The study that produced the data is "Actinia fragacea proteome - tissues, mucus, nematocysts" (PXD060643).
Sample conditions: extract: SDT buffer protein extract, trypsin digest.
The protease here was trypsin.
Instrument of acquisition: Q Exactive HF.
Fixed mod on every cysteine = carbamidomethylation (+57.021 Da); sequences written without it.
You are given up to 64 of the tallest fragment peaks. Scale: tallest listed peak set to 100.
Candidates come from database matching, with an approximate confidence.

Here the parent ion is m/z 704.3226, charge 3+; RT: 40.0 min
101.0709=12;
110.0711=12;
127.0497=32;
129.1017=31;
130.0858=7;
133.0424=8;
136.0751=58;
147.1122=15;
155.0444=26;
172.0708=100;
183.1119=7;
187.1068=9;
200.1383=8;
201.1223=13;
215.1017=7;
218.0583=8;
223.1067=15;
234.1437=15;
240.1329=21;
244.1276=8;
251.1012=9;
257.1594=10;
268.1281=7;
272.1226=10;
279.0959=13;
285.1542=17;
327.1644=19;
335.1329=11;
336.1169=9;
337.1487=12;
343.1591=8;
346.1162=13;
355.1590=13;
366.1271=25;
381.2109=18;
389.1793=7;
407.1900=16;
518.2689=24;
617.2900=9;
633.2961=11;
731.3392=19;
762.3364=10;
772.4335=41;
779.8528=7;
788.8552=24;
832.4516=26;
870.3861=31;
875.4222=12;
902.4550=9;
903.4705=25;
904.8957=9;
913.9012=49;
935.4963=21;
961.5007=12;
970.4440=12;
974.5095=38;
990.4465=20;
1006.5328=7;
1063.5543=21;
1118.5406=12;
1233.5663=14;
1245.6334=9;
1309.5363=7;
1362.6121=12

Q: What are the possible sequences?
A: GNLSYDVEDKDLEDHFSK 99%

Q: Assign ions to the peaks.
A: {"y1 +K": 147.1122, "y2 +S": 234.1437, "y3 +F": 381.2109, "y4 +H": 518.2689, "y5 +D": 633.2961, "y6 +E": 762.3364, "y7 +L": 875.4222, "y8 +D": 990.4465, "y9 +K": 1118.5406, "y10 +D": 1233.5663, "y10++": 617.2900, "y11 +E": 1362.6121, "y12++ +V": 731.3392, "y13++ +D": 788.8552, "y14++ +Y": 870.3861, "y15++ +S": 913.9012, "y16++ +L": 970.4440, "b2 +GN": 172.0708, "b3 +L": 285.1542, "y1-H2O": 129.1017, "y1-NH3": 130.0858, "y13-H2O++": 779.8528, "y15-H2O++": 904.8957, "b2-NH3": 155.0444, "b3-NH3": 268.1281, "b4-NH3": 355.1590, "a3": 257.1594, "LS-H2O internal": 183.1119, "DV-CO internal": 187.1068, "LS internal": 201.1223, "DV internal": 215.1017, "SY-CO internal": 223.1067, "DK internal": 244.1276, "SY internal": 251.1012, "YD internal": 279.0959, "SYD internal": 366.1271, "immonium H": 110.0711, "immonium Y": 136.0751}

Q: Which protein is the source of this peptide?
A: Glycine-rich RNA-binding protein-like isoform X1 (LOC116299049, A0A6P8I4P7, Actinia tenebrosa), residues 11 to 28; number of other genes with the same peptide: 1.

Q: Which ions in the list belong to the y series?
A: y1, y2, y3, y4, y5, y6, y7, y8, y9, y10, y11, y12, y13, y14, y15 and y16.

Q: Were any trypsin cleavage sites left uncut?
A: Yes, 1: after K10.

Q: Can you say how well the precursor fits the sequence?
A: Error -1.5 ppm vs. calculated m/z 704.3236.